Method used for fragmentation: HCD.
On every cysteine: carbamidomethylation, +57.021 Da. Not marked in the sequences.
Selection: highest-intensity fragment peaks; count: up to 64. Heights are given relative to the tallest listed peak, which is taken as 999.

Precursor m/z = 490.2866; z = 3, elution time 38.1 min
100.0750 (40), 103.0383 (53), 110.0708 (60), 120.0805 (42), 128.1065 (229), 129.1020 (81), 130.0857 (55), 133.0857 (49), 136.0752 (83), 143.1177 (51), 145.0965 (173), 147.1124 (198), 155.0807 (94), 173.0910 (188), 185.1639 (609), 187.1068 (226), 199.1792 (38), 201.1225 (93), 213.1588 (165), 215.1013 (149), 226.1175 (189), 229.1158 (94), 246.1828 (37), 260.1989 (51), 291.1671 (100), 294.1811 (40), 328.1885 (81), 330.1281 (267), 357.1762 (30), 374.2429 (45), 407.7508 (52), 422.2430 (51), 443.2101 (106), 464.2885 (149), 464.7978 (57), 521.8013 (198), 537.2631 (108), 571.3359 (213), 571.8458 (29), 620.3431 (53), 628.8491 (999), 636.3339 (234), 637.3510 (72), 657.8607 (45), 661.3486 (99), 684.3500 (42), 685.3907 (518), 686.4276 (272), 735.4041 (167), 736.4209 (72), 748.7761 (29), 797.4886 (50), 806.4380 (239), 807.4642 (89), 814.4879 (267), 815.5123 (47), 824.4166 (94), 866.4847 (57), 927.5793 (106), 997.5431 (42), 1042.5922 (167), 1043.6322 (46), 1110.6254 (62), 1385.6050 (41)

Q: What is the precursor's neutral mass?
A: By the relation M = (m/z − 1.00728) × 3, M is 1467.838 Da.

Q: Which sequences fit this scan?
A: VLDVDLQGVRNIK 99%

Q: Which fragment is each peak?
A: {"y1-H2O": 129.1020, "y1-NH3": 130.0857, "y1": 147.1124, "a2": 185.1639, "internal-DV-CO": 187.1068, "internal-LD-CO": 201.1225, "b2": 213.1588, "internal-DV": 215.1013, "internal-LD": 229.1158, "y2": 260.1989, "b3": 328.1885, "internal-DVD": 330.1281, "internal-DLQ": 357.1762, "y7(2+)": 407.7508, "internal-LDVD": 443.2101, "y8(2+)": 464.2885, "y9(2+)": 521.8013, "y10(2+)": 571.3359, "y11(2+)": 628.8491, "b6-H2O": 637.3510, "y12(2+)": 685.3907, "y6": 686.4276, "y7": 814.4879, "y9": 1042.5922}

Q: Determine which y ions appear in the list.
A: y1, y2, y6, y7, y8, y9, y10, y11 and y12.

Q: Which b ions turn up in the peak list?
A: b2 and b3.

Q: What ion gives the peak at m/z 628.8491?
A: At m/z 628.8491 the ion is y11(2+), which denotes the last 11 residues (DVDLQGVRNIK), charge 2+.

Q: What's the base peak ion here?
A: At m/z 628.8491: y11(2+), corresponding to the last 11 residues (DVDLQGVRNIK), charge 2+.